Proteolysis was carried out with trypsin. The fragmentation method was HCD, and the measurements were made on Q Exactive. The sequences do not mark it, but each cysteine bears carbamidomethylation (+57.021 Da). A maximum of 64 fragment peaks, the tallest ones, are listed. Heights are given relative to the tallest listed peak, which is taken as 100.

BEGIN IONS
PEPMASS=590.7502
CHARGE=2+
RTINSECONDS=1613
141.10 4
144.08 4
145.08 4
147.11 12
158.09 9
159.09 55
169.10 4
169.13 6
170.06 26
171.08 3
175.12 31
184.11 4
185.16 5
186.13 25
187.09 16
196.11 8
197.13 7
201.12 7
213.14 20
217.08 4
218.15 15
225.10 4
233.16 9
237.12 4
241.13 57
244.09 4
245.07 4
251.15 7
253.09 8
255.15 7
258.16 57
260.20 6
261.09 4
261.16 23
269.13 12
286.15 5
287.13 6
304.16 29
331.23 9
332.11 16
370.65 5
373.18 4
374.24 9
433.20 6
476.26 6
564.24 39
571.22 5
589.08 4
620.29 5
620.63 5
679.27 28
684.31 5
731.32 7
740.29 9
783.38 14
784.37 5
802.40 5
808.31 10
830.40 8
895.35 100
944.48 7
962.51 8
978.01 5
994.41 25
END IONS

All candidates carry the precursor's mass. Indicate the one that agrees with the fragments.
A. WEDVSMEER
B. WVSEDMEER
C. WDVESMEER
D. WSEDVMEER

Which one? B, WVSEDMEER. b and y ions with a match: 5 for A, 9 for B, 5 for C and 5 for D.

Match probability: 99%
Peak assignments: 895.35: y7, 258.16: a2, 159.09: imm. W, 564.24: y4, 175.12: y1, 304.16: y2, 679.27: y5, 994.41: y8, 332.11: internal SED, 808.31: y6, 158.09: y1-NH3, 287.13: y2-NH3, 433.20: y3, 286.15: b2, 217.08: internal SE, 245.07: internal ED, 261.09: internal ME